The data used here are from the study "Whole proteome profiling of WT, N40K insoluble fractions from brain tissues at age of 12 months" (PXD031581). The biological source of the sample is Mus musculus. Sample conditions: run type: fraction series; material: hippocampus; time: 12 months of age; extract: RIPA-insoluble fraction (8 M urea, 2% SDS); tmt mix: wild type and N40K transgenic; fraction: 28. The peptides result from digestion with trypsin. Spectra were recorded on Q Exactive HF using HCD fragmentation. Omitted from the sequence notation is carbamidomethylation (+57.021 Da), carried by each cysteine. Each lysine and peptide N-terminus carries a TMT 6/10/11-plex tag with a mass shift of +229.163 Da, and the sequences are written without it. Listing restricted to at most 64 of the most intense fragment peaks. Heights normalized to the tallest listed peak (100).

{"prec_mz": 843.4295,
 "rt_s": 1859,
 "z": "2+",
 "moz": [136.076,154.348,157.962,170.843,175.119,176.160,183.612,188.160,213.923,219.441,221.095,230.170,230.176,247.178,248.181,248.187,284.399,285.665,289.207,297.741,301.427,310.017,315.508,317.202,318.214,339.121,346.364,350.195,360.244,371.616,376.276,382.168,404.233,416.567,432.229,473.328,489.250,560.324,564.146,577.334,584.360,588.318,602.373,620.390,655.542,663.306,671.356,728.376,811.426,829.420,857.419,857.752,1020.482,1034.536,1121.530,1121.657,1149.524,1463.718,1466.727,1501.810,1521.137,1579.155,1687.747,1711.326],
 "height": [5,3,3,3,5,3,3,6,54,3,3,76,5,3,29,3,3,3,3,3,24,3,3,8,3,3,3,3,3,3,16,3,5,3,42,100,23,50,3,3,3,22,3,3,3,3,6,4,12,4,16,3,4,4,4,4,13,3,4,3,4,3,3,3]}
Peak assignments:
y1 +K: 376.276
y2 +P: 473.328
y3 +E: 602.373
b1 +S: 317.202
b2 +D: 432.229
b3 +G: 489.250
b4 +V: 588.318
y3-H2O: 584.360
y7-CH4SO: 1034.536
b5-CH4SO: 671.356
b6-CH4SO: 728.376
b7-CH4SO: 857.419
b8-CH4SO: 1020.482
b9-CH4SO: 1149.524
a1: 289.207
a2: 404.233
a4: 560.324
precursor-CH4SO++: 811.426
imm. Y: 136.076
intact tag: 230.170
Proposed sequence: SDGVM(+15.99)GEYEPK
Confidence: 0.99
Mods: oxidation on M5 | Formula: C67[13C]8H118N14[15N]2O25S | Calculated mass: 1684.8384 Da | Precursor mass error: +3.6 ppm | Explained intensity: 63% | Bond coverage: 7 of 10 | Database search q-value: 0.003 | Taxon: Mus musculus | Observed mass: 1684.844 Da